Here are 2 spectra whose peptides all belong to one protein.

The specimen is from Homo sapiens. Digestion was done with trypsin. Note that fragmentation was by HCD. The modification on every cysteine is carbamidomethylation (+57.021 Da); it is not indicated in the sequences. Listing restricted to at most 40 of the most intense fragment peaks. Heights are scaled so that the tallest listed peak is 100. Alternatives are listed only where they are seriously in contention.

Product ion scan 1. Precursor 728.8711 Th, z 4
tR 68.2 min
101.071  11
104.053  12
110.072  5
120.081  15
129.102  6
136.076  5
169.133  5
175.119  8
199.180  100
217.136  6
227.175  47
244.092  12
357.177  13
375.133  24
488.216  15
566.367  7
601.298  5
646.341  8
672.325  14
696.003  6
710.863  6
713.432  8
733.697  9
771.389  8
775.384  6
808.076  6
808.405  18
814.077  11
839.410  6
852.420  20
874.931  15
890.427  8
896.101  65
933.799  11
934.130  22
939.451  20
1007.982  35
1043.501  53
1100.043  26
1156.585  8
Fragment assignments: 175.119 -> y1 +R; 646.341 -> y10(2+); 710.863 -> y11(2+) +E; 775.384 -> y12(2+) +E; 839.410 -> y13(2+) +Q; 874.931 -> y14(2+) +A; 939.451 -> y15(2+) +E; 1007.982 -> y16(2+) +H; 672.325 -> y16(3+); 1043.501 -> y17(2+) +A; 696.003 -> y17(3+); 1100.043 -> y18(2+) +I; 733.697 -> y18(3+); 1156.585 -> y19(2+) +L; 771.389 -> y19(3+); 814.077 -> y20(3+) +Q; 852.420 -> y21(3+) +D; 896.101 -> y22(3+) +M; 933.799 -> y23(3+) +L; 227.175 -> b2 +LL; 601.298 -> b5 +MDQ; 199.180 -> a2; 244.092 -> internal DQ; 357.177 -> internal DQL; 375.133 -> internal MDQ; 488.216 -> internal LMDQ; 101.071 -> imm(Q); 104.053 -> imm(M); 110.072 -> imm(H); 136.076 -> imm(Y); 934.130 -> y23(3+) 13C
Candidate sequences:
1. LLMDQLIAHEAQEEAYREEQLINR (prob. 99%)

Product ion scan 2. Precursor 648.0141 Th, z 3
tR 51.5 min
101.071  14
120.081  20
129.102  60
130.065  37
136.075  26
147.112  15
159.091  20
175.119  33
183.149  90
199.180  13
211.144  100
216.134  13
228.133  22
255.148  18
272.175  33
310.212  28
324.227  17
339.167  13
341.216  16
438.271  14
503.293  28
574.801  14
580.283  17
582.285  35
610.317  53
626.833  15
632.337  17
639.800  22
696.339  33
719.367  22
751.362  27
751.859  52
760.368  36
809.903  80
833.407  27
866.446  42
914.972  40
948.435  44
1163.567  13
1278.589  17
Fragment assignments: 175.119 -> y1 +R; 503.293 -> y4 +SQL; 632.337 -> y5 +E; 719.367 -> y6 +S; 833.407 -> y7 +N; 948.435 -> y8 +D; 1163.567 -> y10 +SK; 582.285 -> y10(2+); 1278.589 -> y11 +D; 639.800 -> y11(2+); 696.339 -> y12(2+) +L; 760.368 -> y13(2+) +Q; 809.903 -> y14(2+) +V; 866.446 -> y15(2+) +L; 914.972 -> y16(2+) +P; 610.317 -> y16(3+); 211.144 -> b2 +IP; 324.227 -> b3 +L; 751.362 -> y13-H2O(2+); 751.859 -> y13-NH3(2+); 183.149 -> a2; 216.134 -> internal SK; 228.133 -> internal VQ; 310.212 -> internal PLV; 341.216 -> internal LVQ; 438.271 -> internal PLVQ; 101.071 -> imm(Q)
Candidate sequences:
1. IPLVQLDSKDNSESQLR (prob. 99%)

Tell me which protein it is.
Sperm flagellar protein 2 (SPEF2, Q9C093).